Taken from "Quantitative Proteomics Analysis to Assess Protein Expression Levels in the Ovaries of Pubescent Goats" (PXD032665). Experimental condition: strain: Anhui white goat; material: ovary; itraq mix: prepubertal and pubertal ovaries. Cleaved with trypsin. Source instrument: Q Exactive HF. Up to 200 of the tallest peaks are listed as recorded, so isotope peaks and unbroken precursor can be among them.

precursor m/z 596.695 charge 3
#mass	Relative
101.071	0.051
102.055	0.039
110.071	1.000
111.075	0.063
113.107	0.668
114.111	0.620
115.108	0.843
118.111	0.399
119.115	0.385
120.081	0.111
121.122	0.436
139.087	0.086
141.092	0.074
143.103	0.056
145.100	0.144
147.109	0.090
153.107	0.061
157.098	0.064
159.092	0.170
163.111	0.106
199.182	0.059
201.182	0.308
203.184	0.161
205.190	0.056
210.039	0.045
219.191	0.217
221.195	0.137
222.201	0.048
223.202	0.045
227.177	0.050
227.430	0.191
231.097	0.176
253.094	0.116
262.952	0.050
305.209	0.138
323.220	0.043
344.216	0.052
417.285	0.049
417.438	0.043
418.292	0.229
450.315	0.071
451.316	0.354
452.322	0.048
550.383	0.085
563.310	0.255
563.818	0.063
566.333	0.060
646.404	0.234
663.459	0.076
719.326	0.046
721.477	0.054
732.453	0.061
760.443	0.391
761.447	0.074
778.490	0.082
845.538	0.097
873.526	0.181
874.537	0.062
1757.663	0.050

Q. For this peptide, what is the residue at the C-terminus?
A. Lysine (K)

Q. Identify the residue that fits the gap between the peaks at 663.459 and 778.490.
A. Between the peaks lies a gap of 115.031, matching aspartate (D), for which the residue mass is 115.027.

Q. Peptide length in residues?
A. A total of 10 residues.

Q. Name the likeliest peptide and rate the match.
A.
1. [+304.2054]-LLDNLHDLVK[+304.2054] [almost certain]

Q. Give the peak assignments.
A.
- 110.071: immonium H
- 111.075: immonium H M+1
- 113.107: reporter
- 114.111: reporter
- 115.108: reporter
- 118.111: reporter
- 119.115: reporter
- 121.122: reporter
- 305.209: cleaved tag
- 418.292: b1
- 451.316: y1
- 452.322: y1 M+1
- 550.383: y2
- 563.310: b7 2+
- 646.404: b3
- 663.459: y3
- 732.453: a4
- 760.443: b4
- 761.447: b4 M+1
- 778.490: y4
- 873.526: b5
- 874.537: b5 M+1

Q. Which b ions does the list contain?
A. b1, b3, b4, b5 and b7.

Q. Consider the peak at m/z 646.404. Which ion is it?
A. The peak at m/z 646.404 comes from b3, that is, the first 3 residues (LLD), charge 1+.